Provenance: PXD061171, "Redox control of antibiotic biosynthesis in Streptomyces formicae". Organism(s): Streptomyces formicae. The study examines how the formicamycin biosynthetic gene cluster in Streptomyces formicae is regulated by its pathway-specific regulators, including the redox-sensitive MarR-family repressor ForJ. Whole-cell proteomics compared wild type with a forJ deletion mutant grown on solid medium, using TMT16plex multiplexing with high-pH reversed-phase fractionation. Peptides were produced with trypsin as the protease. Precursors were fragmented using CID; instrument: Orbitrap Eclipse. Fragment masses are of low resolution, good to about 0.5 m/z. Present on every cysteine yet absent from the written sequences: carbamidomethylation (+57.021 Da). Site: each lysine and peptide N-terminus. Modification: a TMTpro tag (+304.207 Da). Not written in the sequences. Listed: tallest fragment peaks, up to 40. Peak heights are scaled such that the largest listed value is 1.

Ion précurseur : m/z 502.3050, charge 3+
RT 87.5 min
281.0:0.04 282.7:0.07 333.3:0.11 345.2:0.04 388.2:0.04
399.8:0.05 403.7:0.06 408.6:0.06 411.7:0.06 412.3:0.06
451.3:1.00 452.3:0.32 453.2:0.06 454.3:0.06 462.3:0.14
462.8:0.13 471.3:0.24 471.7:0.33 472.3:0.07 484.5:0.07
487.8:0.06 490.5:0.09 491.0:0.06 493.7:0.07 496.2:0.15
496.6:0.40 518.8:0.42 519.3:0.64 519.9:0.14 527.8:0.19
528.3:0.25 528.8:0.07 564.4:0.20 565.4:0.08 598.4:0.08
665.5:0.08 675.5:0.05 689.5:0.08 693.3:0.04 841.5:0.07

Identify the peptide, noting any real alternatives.
TWTFTLK
Assignment confidence: probable, 90%

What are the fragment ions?
* 282.7 = y2++
* 333.3 = y3++
* 451.3 = y1+
* 452.3 = y1+ isotope
* 462.3 = b5-H2O++
* 471.7 = b5++
* 496.6 = precursor-H2O+++
* 518.8 = b6-H2O++
* 527.8 = b6++
* 564.4 = y2+
* 565.4 = y2+ isotope
* 665.5 = y3+
* 675.5 = b3-H2O+
* 693.3 = b3+